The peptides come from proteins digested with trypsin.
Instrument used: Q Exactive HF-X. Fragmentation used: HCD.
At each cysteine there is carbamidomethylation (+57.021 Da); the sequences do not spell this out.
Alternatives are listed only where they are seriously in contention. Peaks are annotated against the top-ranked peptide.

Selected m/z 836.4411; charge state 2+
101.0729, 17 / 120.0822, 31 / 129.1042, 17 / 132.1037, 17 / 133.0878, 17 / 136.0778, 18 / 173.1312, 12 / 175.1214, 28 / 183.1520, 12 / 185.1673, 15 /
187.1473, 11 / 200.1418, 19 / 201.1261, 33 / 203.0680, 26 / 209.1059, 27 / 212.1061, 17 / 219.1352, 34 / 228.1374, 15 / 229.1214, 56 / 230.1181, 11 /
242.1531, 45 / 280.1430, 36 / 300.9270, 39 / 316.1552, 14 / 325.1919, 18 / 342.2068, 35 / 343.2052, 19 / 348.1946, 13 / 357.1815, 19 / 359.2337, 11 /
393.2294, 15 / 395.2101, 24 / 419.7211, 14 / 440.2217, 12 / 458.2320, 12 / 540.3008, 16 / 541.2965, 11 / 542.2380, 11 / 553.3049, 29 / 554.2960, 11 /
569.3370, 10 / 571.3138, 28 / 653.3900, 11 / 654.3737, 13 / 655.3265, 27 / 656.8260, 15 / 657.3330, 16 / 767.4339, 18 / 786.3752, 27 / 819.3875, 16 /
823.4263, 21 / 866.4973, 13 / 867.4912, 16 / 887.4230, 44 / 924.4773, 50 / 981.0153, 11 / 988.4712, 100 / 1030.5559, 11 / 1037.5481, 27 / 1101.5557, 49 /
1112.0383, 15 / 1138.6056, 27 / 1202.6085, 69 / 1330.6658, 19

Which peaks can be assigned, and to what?
988.4712 = y8; 1202.6085 = y10; 229.1214 = b2; 924.4773 = y8-64; 1101.5557 = y9; 242.1531 = int. IQ; 887.4230 = y7; 342.2068 = b3; 201.1261 = a2; 553.3049 = b5-18; 571.3138 = b5; 175.1214 = y1; 655.3265 = y5; 1138.6056 = y10-64; 786.3752 = y6; 395.2101 = y3; 823.4263 = y7-64; 1330.6658 = y11; 357.1815 = int. DIQ; 767.4339 = b7-18; 136.0778 = immonium Y; 212.1061 = int. QT-18; 101.0729 = immonium Q; 657.3330 = y11-18^2+ M+1; 656.8260 = y11-18^2+; 458.2320 = int. DIQT; 230.1181 = int. QT

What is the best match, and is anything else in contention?
  LDIQTLTTMLM[Oxidation]GYR (confidence 85%)
  IDIQTLTTMLM[Oxidation]GYR (confidence 10%)

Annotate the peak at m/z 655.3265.
m/z: 655.3265 | Ion: y5 | Description: the last 5 residues (LMGYR), charge 1+

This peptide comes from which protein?
GNAT family N-acetyltransferase (RAK27_10150, A0AAW9JU23, Carnobacterium maltaromaticum), residues 357 to 370 (not unique: other genes encoding it, 2).